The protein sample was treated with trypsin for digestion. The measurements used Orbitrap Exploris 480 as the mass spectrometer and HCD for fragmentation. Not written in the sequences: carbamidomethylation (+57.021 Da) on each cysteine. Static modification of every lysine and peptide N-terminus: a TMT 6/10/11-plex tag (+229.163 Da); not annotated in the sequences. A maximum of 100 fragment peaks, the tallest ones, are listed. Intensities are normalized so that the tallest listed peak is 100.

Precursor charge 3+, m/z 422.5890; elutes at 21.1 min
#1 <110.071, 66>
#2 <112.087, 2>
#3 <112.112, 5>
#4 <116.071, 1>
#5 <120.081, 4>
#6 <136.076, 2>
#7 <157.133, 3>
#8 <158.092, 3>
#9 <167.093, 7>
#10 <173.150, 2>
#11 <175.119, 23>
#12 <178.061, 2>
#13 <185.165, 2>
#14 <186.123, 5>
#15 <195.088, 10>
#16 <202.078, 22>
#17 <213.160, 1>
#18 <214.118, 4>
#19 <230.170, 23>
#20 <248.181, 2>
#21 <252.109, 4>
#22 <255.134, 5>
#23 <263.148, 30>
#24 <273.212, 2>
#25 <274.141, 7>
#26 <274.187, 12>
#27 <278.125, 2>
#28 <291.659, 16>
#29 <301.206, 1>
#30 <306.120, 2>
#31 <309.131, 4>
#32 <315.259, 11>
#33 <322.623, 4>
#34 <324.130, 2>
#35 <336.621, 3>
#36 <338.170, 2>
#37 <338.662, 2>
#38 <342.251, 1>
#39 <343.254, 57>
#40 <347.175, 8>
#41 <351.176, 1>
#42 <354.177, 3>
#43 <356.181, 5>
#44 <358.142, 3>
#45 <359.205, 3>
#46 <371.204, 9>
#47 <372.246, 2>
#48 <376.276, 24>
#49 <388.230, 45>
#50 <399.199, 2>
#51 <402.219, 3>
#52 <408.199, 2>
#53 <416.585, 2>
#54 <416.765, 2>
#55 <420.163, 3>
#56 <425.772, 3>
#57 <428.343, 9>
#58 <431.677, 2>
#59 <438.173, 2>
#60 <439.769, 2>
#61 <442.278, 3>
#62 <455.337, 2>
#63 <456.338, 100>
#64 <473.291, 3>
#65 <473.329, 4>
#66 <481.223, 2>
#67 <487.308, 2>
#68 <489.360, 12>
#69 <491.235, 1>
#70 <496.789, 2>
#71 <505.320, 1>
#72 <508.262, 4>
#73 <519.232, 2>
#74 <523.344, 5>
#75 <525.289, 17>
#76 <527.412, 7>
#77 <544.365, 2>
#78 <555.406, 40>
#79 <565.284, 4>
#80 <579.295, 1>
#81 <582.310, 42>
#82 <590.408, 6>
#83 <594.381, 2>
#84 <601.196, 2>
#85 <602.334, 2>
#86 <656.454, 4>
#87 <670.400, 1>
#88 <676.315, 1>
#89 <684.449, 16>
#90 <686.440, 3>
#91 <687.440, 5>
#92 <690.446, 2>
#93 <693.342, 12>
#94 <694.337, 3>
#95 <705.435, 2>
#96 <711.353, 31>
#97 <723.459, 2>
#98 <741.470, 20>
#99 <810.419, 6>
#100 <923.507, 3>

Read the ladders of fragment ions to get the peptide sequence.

Precursor: m/z 422.5890; charge: 3+; neutral mass: 1264.745 Da.

y ladder, starting at 19.018 for water plus a proton, read from the C-terminus:
y1 175.119: +156.101 = R
y2 274.187: +99.068 = V
y3 388.230: +114.043 = N
y4 525.289: +137.059 = H
y5 582.310: +57.021 = G
y6 711.353: +129.043 = E
y7 810.419: +99.066 = V
y8 923.507: +113.088 = L/I
Delta (MH+ - last y): 342.25 = L/I with the terminal +229.16

From the N-terminus, the b series, with one proton (1.007) as its origin:
b1 343.254: +342.247 = L/I with the terminal +229.16
b2 456.338: +113.084 = L/I
b3 555.406: +99.068 = V
b4 684.449: +129.043 = E
b5 741.470: +57.021 = G

Calculated mass 1264.745 Da; matched peptide LLVEGHNVR. The steps do not tell L from I, so the letters chosen there are not shown by the ladders.

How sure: 99%
Identified fragments:
y1	175.119
y2	274.187
y3	388.230
y4	525.289
y4++	263.148
y5	582.310
y5++	291.659
y6	711.353
y6++	356.181
y7	810.419
y8	923.507
b1	343.254
b2	456.338
b3	555.406
b4	684.449
b5	741.470
b6++	439.769
b7++	496.789
y1-NH3	158.092
y3-NH3	371.204
y4-NH3	508.262
y5-NH3	565.284
y6-H2O	693.342
y6-H2O++	347.175
b5-H2O	723.459
a1	315.259
a2	428.343
a3	527.412
a4	656.454
prec-H2O+++	416.585
internal GH-CO	167.093
internal LV-CO	185.165
internal NV-CO	186.123
internal GH	195.088
internal LV	213.160
internal NV	214.118
internal HN	252.109
internal EGH-H2O	306.120
internal GHN	309.131
internal EGH	324.130
internal HNV	351.176
internal GHNV	408.199
internal EGHN	438.173
imm H	110.071
imm R-NH3	112.087
cleaved tag	230.170